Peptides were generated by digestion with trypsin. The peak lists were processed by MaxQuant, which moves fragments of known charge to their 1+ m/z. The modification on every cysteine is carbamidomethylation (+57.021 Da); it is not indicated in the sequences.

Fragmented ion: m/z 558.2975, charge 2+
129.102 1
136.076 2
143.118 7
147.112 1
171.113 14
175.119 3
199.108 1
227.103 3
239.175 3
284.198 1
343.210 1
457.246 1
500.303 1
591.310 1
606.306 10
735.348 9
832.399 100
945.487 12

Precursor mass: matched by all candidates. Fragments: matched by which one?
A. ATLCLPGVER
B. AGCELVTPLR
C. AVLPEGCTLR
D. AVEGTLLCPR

Final answer: C, AVLPEGCTLR. Matched b and y ions: 1 for A, 1 for B, 7 for C and 3 for D.

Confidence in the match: 99%
Fragment annotation: 175.12 (y1) | 606.31 (y5) | 735.35 (y6) | 832.40 (y7) | 945.49 (y8) | 171.11 (b2) | 284.20 (b3) | 143.12 (a2) | 199.11 (PE-CO internal) | 227.10 (PE internal)